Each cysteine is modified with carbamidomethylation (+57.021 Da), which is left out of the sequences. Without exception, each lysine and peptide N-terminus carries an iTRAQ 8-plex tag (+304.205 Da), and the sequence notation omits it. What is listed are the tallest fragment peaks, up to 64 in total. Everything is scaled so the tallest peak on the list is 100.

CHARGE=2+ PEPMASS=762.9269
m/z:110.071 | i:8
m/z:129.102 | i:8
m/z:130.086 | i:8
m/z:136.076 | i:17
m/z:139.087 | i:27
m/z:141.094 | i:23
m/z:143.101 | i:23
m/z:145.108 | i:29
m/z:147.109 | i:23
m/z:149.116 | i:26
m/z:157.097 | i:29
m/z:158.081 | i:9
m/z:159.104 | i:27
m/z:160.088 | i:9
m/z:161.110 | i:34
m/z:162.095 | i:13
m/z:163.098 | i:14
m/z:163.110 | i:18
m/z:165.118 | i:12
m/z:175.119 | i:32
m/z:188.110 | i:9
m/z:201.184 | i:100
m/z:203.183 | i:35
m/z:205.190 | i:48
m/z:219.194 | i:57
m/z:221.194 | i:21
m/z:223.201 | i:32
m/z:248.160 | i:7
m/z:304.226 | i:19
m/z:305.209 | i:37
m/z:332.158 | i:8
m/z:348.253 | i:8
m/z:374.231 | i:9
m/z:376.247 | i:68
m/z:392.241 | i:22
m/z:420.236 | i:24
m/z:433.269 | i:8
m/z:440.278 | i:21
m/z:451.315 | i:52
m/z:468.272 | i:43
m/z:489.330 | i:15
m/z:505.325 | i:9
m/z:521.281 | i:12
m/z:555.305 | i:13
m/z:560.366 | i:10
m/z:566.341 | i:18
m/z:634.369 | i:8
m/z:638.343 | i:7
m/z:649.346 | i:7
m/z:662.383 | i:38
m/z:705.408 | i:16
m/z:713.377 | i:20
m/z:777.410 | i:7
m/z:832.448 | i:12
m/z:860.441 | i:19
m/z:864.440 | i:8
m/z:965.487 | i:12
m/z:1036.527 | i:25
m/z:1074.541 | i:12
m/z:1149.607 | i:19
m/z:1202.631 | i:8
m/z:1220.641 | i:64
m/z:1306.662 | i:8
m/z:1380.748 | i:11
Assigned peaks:
451.32  y1 +K
566.34  y2 +D
468.27  b1 +Y
555.31  b2 +S
713.38  b4 +TG
860.44  b5 +F
1074.54  b7 +VD
638.34  b3-H2O
440.28  a1
832.45  a5
136.08  Y immonium
305.21  cleaved tag
Top candidate: YSTGFVDK (prob. 0.99)
Calculated mass: 1523.8445 Da | Mass error: -3.5 ppm | Bonds covered: 6 of 7 | Protein match: Nitrate reductase (Q5EZ46) | Location: 838-845 | Precursor neutral mass: 1523.839 Da

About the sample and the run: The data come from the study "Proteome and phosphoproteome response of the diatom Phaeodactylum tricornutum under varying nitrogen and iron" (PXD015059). Species sampled: Phaeodactylum tricornutum. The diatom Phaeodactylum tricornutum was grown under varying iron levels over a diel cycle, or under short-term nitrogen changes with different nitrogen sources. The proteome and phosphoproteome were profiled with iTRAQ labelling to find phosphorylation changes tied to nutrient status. Sample conditions: material: cells. The digest was prepared with trypsin. MS used: LTQ Orbitrap Velos.